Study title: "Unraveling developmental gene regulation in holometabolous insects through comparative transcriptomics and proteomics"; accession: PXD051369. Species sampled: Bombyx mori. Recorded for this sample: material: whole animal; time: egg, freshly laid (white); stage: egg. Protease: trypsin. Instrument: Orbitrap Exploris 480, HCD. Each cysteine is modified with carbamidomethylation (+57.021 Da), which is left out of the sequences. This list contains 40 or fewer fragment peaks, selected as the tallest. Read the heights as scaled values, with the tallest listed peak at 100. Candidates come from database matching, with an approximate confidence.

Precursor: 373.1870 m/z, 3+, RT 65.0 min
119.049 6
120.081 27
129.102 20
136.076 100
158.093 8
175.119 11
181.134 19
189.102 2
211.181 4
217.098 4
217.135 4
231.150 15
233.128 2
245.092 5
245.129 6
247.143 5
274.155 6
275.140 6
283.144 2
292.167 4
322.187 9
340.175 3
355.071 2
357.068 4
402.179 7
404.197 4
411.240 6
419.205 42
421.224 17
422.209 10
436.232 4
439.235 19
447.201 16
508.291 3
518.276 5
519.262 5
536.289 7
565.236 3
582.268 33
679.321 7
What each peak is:
120.08: immonium F
136.08: immonium Y
158.09: y1-NH3
175.12: y1
217.10: internal-N[-17.0265]F-CO
217.14: internal-FP-CO
245.09: internal-N[-17.0265]F
245.13: internal-FP
274.16: b2-H2O
275.14: b2-NH3
292.17: b2
322.19: y2
402.18: y3-NH3
411.24: a3
419.21: y3
421.22: b3-H2O
422.21: b3-NH3
439.24: b3
508.29: a4
518.28: b4-H2O
519.26: b4-NH3
536.29: b4
565.24: y4-NH3
582.27: y4
679.32: y5
Top candidate: KYFPYN[-17.0265]FR (likely, 75%)